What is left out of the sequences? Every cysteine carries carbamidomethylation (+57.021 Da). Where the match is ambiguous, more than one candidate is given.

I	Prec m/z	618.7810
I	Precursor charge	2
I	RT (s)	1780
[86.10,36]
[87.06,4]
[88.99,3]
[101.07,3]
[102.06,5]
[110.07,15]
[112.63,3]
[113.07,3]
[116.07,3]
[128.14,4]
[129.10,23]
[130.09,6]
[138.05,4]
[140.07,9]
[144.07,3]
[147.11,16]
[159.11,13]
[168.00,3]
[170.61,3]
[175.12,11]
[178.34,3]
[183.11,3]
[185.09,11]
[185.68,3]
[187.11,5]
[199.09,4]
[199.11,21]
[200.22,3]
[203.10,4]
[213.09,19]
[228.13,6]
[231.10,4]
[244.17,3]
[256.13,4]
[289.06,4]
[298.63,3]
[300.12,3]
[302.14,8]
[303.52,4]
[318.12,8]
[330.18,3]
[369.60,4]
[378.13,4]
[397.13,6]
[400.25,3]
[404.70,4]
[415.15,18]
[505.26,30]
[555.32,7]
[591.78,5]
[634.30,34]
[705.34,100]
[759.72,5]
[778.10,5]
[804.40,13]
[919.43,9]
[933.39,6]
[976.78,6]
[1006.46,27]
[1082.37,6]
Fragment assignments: 175.12 [y1 +R]; 505.26 [y4 +GIC]; 634.30 [y5 +E]; 705.34 [y6 +A]; 804.40 [y7 +V]; 919.43 [y8 +D]; 1006.46 [y9 +S]; 231.10 [b2 +ET]; 213.09 [b2-H2O]; 300.12 [b3-H2O]; 415.15 [b4-H2O]; 102.06 [a1]; 203.10 [a2]; 302.14 [int(SDV)]; 86.10 [imm(L/I)]
Interpretation: ETSDVAEGICR
Estimated probability: 0.99
Modified residues: only the fixed ones
Calculated monoisotopic mass: 1235.5452 Da
Matched intensity: 55%
Taxon: Schistosoma mansoni
Residues the ladder does not order: E1-T2, G8-C10

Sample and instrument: organism=Schistosoma mansoni. Experimental condition: material: esophageal fragment; time: adult, 45 days after mouse infection. The proteins underwent trypsin digestion.